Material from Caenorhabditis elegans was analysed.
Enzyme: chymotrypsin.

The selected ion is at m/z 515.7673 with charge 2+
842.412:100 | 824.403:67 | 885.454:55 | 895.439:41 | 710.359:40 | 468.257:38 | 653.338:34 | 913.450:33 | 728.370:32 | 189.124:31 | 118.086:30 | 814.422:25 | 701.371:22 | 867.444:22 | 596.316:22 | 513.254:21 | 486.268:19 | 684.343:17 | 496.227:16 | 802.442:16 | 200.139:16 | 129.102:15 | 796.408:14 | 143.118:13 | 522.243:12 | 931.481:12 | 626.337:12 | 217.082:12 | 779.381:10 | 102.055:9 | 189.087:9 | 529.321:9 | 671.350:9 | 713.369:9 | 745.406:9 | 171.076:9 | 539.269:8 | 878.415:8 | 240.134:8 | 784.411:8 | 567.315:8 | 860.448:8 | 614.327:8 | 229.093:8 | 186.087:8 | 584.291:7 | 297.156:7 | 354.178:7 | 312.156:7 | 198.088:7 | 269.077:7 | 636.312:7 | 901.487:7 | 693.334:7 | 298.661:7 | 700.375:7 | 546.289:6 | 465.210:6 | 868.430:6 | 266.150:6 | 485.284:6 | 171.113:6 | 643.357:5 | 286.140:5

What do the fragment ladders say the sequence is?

The neutral mass is 1029.520 Da for the 2+ precursor at m/z 515.7673.

y ions, from the C-terminus, starting at water plus a proton (19.018):
y1 118.086: +99.068 = V
y2 189.124: +71.038 = A
y? 701.371: +512.247 = residues not identified by this step
y? 901.487: +200.116 = a gap, perhaps L/I + S, or T + V
Whole peptide (MH+) minus the last y ion: 129.04 = E

b-ion ladder, read starting at the N-terminus, from a single proton (1.007):
b2 217.082: +216.075 = a gap, perhaps D + T, or E + S
b4 486.268: +269.186 = a gap, perhaps L/I + R
b5 614.327: +128.059 = Q
b6 671.350: +57.023 = G
b7 728.370: +57.020 = G
b8 842.412: +114.042 = N
b9 913.450: +71.038 = A
Step from the final b ion to the whole peptide (MH+ - H2O): 99.07 = V

Between the cleavages of b 217.082 and y 901.487, by the precursor mass: 87.03 = S
Between the cleavages of b 217.082 and y 701.371, by the precursor mass: 113.08 = L/I
Between the cleavages of b 486.268 and y 701.371, by the precursor mass: 156.10 = R

For the matched peptide, ESIRQGGNAV, the calculated mass is 1029.520 Da. Caveat: nothing in these steps tells L from I.

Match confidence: secure
Peak annotations:
102.055: a1
118.086: y1
171.113: y2-H2O
186.087: QG internal
189.087: a2
189.124: y2
217.082: b2
229.093: GGN internal
286.140: y3-NH3
298.661: b5-H2O^2
312.156: b3-H2O
468.257: b4-H2O
485.284: SIRQ internal
486.268: b4
596.316: b5-H2O
614.327: b5
643.357: a6
653.338: b6-H2O
671.350: b6
684.343: y7-NH3
700.375: a7
701.371: y7
710.359: b7-H2O
728.370: b7
814.422: a8
824.403: b8-H2O
842.412: b8
885.454: a9
895.439: b9-H2O
901.487: y9
913.450: b9